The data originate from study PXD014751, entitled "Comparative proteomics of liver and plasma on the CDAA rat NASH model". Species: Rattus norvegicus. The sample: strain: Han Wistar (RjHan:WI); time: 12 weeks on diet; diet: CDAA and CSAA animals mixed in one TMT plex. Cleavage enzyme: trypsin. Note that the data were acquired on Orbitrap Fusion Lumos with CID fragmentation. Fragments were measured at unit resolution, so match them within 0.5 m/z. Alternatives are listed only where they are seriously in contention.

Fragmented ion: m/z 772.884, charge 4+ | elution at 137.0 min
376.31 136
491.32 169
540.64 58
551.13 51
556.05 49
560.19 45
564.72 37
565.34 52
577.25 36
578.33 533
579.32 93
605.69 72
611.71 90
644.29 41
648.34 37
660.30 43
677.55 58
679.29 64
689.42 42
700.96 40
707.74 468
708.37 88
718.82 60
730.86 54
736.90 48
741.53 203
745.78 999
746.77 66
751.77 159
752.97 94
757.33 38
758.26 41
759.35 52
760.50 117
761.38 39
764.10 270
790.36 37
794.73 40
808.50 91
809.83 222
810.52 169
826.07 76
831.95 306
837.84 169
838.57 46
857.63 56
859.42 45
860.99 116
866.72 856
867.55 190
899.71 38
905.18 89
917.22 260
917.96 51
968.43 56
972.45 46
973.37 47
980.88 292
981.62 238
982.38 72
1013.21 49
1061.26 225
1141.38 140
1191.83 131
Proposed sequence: [+229.1629]-YYAEK[+229.1629]YNEVLTQC[+57.0215]C[+57.0215]TESDK[+229.1629]
Match confidence: 99%
Modified residues: a TMT 6/10/11-plex tag on the N-terminus, a TMT 6/10/11-plex tag on K5, carbamidomethylation on C13, carbamidomethylation on C14 and a TMT 6/10/11-plex tag on K19
Calculated mass: 3087.5138 Da
Backbone bonds with an ion: 11 of 18
Fragment assignments:
376.31,y1
491.32,y2
578.33,y3
808.50,y5
968.43,y6
679.29,y9++
760.50,b8++
809.83,b9++
866.72,b10++
917.22,b11++
980.88,b12++
1061.26,b13++
1141.38,b14++
1191.83,b15++
689.42,y4-H2O
579.32,y3 iso1